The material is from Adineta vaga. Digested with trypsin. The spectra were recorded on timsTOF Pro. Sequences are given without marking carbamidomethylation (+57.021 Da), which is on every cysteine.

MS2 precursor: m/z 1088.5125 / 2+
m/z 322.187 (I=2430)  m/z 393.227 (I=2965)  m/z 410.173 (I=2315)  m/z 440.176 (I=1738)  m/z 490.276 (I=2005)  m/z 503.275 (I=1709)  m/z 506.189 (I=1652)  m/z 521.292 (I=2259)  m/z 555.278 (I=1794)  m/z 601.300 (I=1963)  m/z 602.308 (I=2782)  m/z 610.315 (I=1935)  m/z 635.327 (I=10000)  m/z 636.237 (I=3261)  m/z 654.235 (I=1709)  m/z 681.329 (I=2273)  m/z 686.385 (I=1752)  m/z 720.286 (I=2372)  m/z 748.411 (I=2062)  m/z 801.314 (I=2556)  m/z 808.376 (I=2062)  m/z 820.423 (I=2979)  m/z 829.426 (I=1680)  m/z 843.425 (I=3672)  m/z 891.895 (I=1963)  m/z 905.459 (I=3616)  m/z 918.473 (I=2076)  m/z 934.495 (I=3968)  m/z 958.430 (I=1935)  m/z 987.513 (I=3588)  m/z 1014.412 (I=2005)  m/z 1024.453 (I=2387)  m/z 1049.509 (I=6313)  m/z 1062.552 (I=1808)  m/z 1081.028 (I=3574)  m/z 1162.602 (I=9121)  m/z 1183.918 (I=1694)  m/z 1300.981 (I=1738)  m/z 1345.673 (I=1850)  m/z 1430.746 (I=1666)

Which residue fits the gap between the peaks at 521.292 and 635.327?
Delta = 114.035; match: asparagine (N) (residue mass 114.043).

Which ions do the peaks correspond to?
| m/z | ion |
|---|---|
| 322.187 | y2 |
| 393.227 | y3 |
| 521.292 | y4 |
| 635.327 | y5 |
| 748.411 | y6 |
| 934.495 | y7 |
| 1049.509 | y8 |
| 1162.602 | y9 |
| 410.173 | b3 |
| 654.235 | b5 |
| 801.314 | b6 |
| 1014.412 | b8 |
| 503.275 | y4-H2O |
| 636.237 | b5-H2O |
| 506.189 | int(DEFN) |

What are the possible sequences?
FFDDEFNVIDWLNQAFR
Posterior probability: 99%

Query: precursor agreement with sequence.
The calculated m/z equals 1088.5104; accordingly, the error equals +2.0 ppm.

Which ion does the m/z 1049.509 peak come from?
Peak m/z 1049.509 -> y8: the last 8 residues (DWLNQAFR), charge 1+.

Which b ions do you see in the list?
b3, b5, b6 and b8.

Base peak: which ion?
The ion observed at m/z 635.327 is y5. It represents the last 5 residues (NQAFR), charge 1+.